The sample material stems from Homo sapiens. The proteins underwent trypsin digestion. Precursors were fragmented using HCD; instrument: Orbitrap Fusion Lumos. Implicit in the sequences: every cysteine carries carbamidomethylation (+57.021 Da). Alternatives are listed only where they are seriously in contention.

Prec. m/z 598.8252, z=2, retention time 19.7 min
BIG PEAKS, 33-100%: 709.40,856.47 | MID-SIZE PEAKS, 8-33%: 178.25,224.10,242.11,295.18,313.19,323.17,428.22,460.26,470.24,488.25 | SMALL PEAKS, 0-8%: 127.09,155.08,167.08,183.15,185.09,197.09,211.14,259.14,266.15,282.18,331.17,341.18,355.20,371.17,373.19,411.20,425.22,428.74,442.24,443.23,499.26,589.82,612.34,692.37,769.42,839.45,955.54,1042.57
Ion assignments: none made
Ranked matches: unknown